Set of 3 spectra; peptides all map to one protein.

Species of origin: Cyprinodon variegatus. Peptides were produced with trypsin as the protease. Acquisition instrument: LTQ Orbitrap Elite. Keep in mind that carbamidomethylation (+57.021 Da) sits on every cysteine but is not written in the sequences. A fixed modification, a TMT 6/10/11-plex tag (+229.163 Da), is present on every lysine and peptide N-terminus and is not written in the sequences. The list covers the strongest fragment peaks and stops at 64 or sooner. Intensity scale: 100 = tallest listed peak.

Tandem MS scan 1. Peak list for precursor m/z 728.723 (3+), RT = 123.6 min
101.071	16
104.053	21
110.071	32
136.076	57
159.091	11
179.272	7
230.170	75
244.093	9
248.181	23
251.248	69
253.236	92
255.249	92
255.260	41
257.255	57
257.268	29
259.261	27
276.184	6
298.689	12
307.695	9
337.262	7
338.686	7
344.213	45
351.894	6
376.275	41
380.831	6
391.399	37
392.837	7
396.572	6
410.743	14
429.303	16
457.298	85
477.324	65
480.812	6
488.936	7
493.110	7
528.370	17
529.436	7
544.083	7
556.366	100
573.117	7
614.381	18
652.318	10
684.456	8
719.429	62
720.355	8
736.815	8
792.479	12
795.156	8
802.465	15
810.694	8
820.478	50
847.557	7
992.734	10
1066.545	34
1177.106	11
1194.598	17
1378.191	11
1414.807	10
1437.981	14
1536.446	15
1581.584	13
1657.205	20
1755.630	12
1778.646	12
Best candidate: NLVYTMDQVYNHTK
Confidence: confident
Annotation: 376.28 = y1+, 477.32 = y2+, 614.38 = y3+, 307.70 = y3++, 344.21 = b1+, 457.30 = b2+, 556.37 = b3+, 719.43 = b4+, 820.48 = b5+, 1066.55 = b7+, 1194.60 = b8+, 298.69 = y3-H2O++, 802.47 = b5-H2O+, 429.30 = a2+, 528.37 = a3+, 792.48 = a5+, 244.09 = int. DQ, 101.07 = immonium Q, 104.05 = immonium M, 110.07 = immonium H, 136.08 = immonium Y, 230.17 = whole tag

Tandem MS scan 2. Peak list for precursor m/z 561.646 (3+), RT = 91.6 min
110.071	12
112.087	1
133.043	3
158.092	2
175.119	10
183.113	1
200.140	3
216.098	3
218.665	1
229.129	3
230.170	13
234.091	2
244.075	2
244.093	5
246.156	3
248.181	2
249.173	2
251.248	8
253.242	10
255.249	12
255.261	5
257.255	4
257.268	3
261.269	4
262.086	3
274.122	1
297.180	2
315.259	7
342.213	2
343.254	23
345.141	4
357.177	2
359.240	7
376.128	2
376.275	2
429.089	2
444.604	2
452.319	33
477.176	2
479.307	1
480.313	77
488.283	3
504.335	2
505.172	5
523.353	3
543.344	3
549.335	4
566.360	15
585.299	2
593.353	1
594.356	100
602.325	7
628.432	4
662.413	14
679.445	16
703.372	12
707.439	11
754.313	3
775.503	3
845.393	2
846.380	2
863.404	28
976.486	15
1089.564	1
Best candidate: LHNIICTNELAR
Confidence: confident
Annotation: 175.12 = y1+, 246.16 = y2+, 359.24 = y3+, 488.28 = y4+, 602.33 = y5+, 703.37 = y6+, 863.40 = y7+, 976.49 = y8+, 1089.56 = y9+, 343.25 = b1+, 480.31 = b2+, 594.36 = b3+, 707.44 = b4+, 158.09 = y1-NH3+, 229.13 = y2-NH3+, 342.21 = y3-NH3+, 585.30 = y5-NH3+, 845.39 = y7-H2O+, 846.38 = y7-NH3+, 315.26 = a1+, 452.32 = a2+, 566.36 = a3+, 679.45 = a4+, 216.10 = int. TN, 234.09 = int. CT-CO, 244.08 = int. CT-H2O, 244.09 = int. NE, 262.09 = int. CT, 274.12 = int. IC, 345.14 = int. TNE, 357.18 = int. NEL, 376.13 = int. CTN, 505.17 = int. CTNE, 110.07 = immonium H, 112.09 = immonium R-NH3, 133.04 = immonium C(cam), 230.17 = whole tag

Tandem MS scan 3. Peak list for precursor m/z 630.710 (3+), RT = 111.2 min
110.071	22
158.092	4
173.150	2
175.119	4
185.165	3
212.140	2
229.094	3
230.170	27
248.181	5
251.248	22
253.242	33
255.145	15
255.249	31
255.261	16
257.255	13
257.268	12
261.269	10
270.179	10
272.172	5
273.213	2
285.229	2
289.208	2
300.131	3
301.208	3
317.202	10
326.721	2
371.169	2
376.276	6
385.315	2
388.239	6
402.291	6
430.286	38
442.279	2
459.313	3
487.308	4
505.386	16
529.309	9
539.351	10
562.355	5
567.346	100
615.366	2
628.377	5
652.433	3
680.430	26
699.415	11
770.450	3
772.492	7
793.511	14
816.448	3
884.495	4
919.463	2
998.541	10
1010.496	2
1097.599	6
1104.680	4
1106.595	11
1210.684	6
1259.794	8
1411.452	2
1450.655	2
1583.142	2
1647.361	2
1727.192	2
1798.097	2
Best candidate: SLHILVNNAAVSGLPR
Confidence: confident
Annotation: 175.12 = y1+, 272.17 = y2+, 442.28 = y4+, 529.31 = y5+, 628.38 = y6+, 699.42 = y7+, 770.45 = y8+, 884.50 = y9+, 998.54 = y10+, 1097.60 = y11+, 1210.68 = y12+, 317.20 = b1+, 430.29 = b2+, 567.35 = b3+, 680.43 = b4+, 793.51 = b5+, 158.09 = y1-NH3+, 255.15 = y2-NH3+, 289.21 = a1+, 402.29 = a2+, 539.35 = a3+, 652.43 = a4+, 229.09 = int. NN, 300.13 = int. NNA, 371.17 = int. NNAA, 110.07 = immonium H, 230.17 = whole tag

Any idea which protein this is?
Zgc:64106 (A0A3Q2EBU8).

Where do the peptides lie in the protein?
SLHILVNNAAVSGLPR (121-136), NLVYTMDQVYNHTK (195-208), LHNIICTNELAR (209-220).

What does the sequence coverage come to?
A total of 42 of 321 residues (13%).